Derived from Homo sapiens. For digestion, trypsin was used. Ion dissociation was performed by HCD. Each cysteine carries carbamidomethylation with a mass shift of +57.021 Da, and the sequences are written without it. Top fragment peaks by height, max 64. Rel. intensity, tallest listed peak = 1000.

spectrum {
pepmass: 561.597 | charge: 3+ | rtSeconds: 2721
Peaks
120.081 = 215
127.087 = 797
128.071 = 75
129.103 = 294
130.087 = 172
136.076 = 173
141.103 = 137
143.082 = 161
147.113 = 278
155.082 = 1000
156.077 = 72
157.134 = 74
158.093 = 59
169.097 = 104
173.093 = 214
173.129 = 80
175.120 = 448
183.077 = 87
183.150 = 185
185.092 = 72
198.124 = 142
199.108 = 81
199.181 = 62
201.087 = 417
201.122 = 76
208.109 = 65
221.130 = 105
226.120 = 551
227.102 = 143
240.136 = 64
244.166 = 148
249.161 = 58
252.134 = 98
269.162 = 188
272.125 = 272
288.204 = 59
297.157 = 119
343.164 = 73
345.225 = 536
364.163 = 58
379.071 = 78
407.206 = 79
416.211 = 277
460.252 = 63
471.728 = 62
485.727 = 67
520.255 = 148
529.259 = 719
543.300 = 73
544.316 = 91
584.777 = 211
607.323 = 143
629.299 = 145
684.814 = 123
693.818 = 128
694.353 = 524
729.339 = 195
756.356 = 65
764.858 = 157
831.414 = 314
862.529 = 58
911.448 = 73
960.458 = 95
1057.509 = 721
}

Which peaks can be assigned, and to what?
y1 +R = 175.120; y2 +L = 288.204; y3 +G = 345.225; y4 +D = 460.252; y5 +F = 607.323; y6 +S = 694.353; y7 +H = 831.414; y7^2 = 416.211; y8 +E = 960.458; y9 +P = 1057.509; y9^2 = 529.259; y11^2 +AE = 629.299; y12^2 +E = 693.818; y13^2 +A = 729.339; y14^2 +A = 764.858; b2 +GP = 155.082; b3 +A = 226.120; b4 +A = 297.157; y1-NH3 = 158.093; y7-H2O^2 = 407.206; y8-H2O^2 = 471.728; y9-H2O^2 = 520.255; y10-H2O^2 = 584.777; y12-H2O^2 = 684.814; b3-H2O = 208.109; a2 = 127.087; a3 = 198.124; a4 = 269.162; internal-PA-CO = 141.103; internal-AA = 143.082; internal-PA = 169.097; internal-AE-CO = 173.093; internal-AE-H2O = 183.077; internal-EP-CO = 199.108; internal-AE = 201.087; internal-EP = 227.102; internal-PAA = 240.136; internal-AAE = 272.125; internal-AAEA = 343.164; internal-PEH = 364.163; F immonium = 120.081

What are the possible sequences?
GPAAEAEPEHSFDGLR - high

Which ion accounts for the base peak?
The peak at m/z 155.082 is assigned to b2, which represents the first 2 residues (GP), charge 1+.

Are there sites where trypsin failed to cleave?
None.